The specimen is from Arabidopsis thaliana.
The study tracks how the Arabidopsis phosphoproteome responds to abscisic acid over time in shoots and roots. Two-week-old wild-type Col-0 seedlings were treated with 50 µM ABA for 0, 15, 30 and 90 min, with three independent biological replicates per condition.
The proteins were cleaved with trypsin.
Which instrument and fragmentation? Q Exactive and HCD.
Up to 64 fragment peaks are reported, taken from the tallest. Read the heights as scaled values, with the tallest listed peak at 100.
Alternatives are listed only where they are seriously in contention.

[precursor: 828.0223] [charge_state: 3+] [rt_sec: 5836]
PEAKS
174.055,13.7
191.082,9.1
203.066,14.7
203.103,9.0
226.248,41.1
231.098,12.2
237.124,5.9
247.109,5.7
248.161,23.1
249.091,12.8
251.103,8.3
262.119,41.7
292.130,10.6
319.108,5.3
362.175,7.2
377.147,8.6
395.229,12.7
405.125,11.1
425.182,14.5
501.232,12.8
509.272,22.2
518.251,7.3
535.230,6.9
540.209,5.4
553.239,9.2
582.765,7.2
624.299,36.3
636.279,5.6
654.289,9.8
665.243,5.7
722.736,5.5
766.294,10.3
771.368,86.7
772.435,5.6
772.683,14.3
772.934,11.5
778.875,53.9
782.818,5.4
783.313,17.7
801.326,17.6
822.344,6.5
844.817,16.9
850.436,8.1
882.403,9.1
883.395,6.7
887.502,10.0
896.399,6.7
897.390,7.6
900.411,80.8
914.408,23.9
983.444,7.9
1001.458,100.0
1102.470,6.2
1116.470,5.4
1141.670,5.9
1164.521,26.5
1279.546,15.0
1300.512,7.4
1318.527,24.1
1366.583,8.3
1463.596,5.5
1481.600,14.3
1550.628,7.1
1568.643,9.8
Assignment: AW(+3.99)YQTM(+15.99)ISDSDYTEFDNFTK
Confidence: 0.90
Modified residues: oxidation to kynurenine on W2 and oxidation on M6
Calculated monoisotopic mass: 2481.0318 Da
Precursor mass error: +5.3 ppm
Intensity explained: 64%
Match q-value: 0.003
Precursor neutral mass: 2481.045 Da
Order not shown by the fragments: A1-W2, S8-D9, T19-K20
Fragment matches: int. SD = 203.066; int. TE-CO = 203.103; int. TE = 231.098; y2 = 248.161; int. TM(+15.99) = 249.091; b2 = 262.119; int. YQ = 292.130; int. TM(+15.99)I = 362.175; int. QTM(+15.99) = 377.147; y3 = 395.229; int. SDSD = 405.125; b3 = 425.182; y8++ = 501.232; y4 = 509.272; b4-H2O = 535.230; int. YQTM(+15.99) = 540.209; b4 = 553.239; y9++ = 582.765; y5 = 624.299; b5-H2O = 636.279; b5 = 654.289; y6 = 771.368; b6-H2O = 783.313; b6 = 801.326; prec-NH3+++ = 822.344; y7-H2O = 882.403; b7-H2O = 896.399; b7-NH3 = 897.390; y7 = 900.411; b7 = 914.408; b9 = 1116.470; y9 = 1164.521; y10 = 1279.546; b11-H2O = 1300.512; b11 = 1318.527; y11 = 1366.583; b12 = 1481.600; y13-H2O = 1550.628; y13 = 1568.643